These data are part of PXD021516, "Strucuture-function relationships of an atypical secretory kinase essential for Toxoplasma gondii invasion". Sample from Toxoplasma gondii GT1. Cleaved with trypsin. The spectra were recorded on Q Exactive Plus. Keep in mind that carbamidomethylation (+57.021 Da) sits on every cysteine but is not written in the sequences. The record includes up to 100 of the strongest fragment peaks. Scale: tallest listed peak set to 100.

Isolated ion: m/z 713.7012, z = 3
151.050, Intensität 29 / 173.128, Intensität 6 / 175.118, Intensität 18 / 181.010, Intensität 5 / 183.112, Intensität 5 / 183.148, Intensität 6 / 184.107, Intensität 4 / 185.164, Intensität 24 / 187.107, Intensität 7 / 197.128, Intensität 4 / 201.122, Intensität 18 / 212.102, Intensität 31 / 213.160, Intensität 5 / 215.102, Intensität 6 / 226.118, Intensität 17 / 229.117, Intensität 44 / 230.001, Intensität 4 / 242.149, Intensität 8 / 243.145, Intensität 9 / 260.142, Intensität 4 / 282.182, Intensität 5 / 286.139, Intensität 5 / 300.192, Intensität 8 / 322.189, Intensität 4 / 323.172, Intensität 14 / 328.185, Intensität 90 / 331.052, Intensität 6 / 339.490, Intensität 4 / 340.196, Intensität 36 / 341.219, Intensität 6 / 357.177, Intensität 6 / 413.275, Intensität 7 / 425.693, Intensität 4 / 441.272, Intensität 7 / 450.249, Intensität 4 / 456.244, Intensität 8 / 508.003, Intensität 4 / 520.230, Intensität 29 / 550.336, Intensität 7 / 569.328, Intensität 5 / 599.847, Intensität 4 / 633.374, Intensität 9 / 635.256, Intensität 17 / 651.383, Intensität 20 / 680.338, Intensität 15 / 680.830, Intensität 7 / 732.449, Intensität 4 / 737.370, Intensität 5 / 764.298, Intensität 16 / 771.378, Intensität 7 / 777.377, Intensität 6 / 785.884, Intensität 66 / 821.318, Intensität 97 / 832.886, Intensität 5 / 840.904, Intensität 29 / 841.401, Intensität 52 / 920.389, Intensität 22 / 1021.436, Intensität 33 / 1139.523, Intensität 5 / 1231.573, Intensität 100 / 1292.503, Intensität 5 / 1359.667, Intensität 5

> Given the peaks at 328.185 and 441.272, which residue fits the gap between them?
A gap of 113.087 fits leucine or isoleucine (L/I), residue mass 113.084.

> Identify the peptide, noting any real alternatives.
LDVIQPNKPLTVGEDNCAR (confidence 99%)

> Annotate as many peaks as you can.
175.118 [y1], 520.230 [y4], 635.256 [y5], 764.298 [y6], 821.318 [y7], 920.389 [y8], 1021.436 [y9], 1231.573 [y11], 1359.667 [y12], 680.338 [y12^2], 785.884 [y14^2], 229.117 [b2], 328.185 [b3], 441.272 [b4], 569.328 [b5], 777.377 [y14-NH3^2], 840.904 [y15-H2O^2], 841.401 [y15-NH3^2], 651.383 [b12-NH3^2], 201.122 [a2], 300.192 [a3], 413.275 [a4], 184.107 [int PN-CO], 185.164 [int VI-CO], 187.107 [int DV-CO], 212.102 [int PN], 213.160 [int VI], 215.102 [int DV], 226.118 [int QP], 242.149 [int IQ], 243.145 [int NK], 286.139 [int VGE], 340.196 [int PNK], 341.219 [int VIQ], 456.244 [int DVIQ], 550.336 [int PNKPL]

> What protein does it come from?
WD domain, G-beta repeat-containing protein (TGGT1_201710, A0A125YMJ9), residues 360 to 378.

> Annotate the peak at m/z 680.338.
The peak at m/z 680.338 is y12^2: the last 12 residues (KPLTVGEDNCAR), charge 2+.

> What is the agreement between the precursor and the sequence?
m/z calculated: 713.7003. Resulting error: +1.3 ppm.